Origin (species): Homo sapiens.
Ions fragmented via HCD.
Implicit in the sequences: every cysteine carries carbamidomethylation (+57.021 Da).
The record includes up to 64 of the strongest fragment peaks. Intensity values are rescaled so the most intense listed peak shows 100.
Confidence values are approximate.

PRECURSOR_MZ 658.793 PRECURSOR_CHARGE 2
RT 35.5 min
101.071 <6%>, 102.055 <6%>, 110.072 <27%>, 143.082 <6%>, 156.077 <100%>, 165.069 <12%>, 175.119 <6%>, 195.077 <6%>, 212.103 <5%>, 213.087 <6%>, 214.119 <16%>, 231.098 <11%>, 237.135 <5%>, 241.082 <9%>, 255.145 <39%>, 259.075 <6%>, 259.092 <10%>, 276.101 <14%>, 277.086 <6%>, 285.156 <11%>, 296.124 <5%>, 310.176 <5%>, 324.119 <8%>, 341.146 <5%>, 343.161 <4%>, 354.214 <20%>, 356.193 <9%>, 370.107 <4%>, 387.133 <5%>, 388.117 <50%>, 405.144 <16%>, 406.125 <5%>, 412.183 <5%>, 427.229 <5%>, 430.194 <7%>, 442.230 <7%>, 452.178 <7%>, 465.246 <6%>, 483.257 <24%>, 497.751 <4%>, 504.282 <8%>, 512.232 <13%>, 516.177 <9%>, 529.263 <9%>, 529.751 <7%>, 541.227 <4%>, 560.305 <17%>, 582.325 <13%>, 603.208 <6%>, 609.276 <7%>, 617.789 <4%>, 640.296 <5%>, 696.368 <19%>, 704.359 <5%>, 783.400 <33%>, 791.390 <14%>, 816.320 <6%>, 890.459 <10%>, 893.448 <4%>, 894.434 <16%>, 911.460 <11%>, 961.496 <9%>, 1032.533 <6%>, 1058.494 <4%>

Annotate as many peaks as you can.
101.071 is imm. Q, 102.055 is a1, 110.072 is imm. H, 156.077 is y1, 214.119 is int(NV), 231.098 is a2, 237.135 is y2-H2O, 241.082 is b2-H2O, 255.145 is y2, 259.075 is int(EM(+15.99)-H2O), 259.092 is b2, 276.101 is int(M(+15.99)Q), 277.086 is int(EM(+15.99)), 343.161 is int(NVE), 354.214 is y3, 387.133 is int(EM(+15.99)Q-H2O), 388.117 is b3-H2O, 405.144 is int(EM(+15.99)Q), 406.125 is b3, 430.194 is int(SNVE), 442.230 is int(NVEV), 465.246 is y4-H2O, 483.257 is y4, 497.751 is y9-CH4SO 2+, 516.177 is b4-H2O, 529.751 is y9 2+, 582.325 is y5, 603.208 is b5-H2O, 696.368 is y6, 783.400 is y7, 816.320 is b7-H2O, 893.448 is y8-H2O, 894.434 is y8-NH3, 911.460 is y8, 1058.494 is y9

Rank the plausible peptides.
EEM(+15.99)QSNVEVVH - 0.99